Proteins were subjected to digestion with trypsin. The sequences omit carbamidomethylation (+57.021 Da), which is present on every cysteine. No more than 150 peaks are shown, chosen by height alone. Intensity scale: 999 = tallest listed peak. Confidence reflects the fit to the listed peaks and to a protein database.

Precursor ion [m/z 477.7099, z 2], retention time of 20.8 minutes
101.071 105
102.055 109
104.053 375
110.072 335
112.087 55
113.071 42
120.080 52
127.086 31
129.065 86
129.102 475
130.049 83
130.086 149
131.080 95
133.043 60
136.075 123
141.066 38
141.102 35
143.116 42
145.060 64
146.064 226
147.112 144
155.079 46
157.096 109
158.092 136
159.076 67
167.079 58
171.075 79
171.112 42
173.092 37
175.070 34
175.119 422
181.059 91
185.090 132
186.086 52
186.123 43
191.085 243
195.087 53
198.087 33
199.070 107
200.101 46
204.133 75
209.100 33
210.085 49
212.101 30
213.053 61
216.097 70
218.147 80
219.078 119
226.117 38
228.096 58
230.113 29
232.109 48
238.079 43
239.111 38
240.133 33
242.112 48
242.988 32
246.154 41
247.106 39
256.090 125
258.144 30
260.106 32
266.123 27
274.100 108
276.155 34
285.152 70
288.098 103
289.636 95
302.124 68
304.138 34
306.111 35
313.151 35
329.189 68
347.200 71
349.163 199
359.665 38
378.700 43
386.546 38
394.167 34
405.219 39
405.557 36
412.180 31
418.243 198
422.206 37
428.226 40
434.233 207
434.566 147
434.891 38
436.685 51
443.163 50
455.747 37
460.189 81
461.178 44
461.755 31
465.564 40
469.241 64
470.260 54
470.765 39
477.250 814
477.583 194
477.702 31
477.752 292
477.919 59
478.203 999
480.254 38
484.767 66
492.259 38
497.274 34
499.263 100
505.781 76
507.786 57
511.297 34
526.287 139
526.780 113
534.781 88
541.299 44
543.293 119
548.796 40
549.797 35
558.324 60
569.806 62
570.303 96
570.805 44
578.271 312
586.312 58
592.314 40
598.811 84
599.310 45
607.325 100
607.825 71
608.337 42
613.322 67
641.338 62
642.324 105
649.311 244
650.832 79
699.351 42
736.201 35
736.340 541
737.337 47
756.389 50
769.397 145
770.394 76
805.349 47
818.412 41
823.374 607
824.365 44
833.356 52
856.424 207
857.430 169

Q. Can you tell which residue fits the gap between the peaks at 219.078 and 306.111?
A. The two peaks differ by 87.033; this matches serine (S), residue mass 87.032.

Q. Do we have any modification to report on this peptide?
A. None to report.

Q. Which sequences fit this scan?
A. MSSACATAR
Confidence in the match: 99%

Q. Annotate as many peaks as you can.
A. {"104.053": "imm. M", "112.087": "imm. R-17", "133.043": "imm. C(cam)", "158.092": "y1-17", "175.119": "y1", "191.085": "a2", "219.078": "b2", "246.154": "y2", "288.098": "b3-18", "289.636": "y5^2", "306.111": "b3", "329.189": "y3-18", "347.200": "y3", "359.665": "y7-18^2", "418.243": "y4", "578.271": "y5", "649.311": "y6", "736.340": "y7", "737.337": "y7 isotope", "805.349": "y8-18", "823.374": "y8"}